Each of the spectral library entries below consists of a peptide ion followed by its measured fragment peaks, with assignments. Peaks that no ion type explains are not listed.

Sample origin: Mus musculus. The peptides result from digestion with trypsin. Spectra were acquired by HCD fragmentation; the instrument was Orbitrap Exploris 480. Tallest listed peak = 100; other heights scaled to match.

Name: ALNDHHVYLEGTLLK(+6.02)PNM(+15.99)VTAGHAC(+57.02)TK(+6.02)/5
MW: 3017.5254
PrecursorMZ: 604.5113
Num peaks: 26
110.072 28 immonium H
135.123 66 y1-H2O
136.076 100 immonium Y
153.133 11 y1
157.134 60 a2
173.129 26 internal VT-CO
185.129 14 b2
201.124 13 internal VT
215.140 15 internal TL
475.733 15 b8 2+
485.251 19 y4
532.274 12 b9 2+
641.343 14 b17 3+
654.806 30 y12 2+
667.315 23 b12-NH3 2+
679.335 20 y6
688.323 19 b6
721.869 14 y13 2+
750.366 24 y7
778.408 14 y14 2+
787.396 18 b7
851.418 34 y8
913.989 17 y17 2+
950.470 23 y9
1063.521 11 b9
1308.623 14 y12
Certainty: firm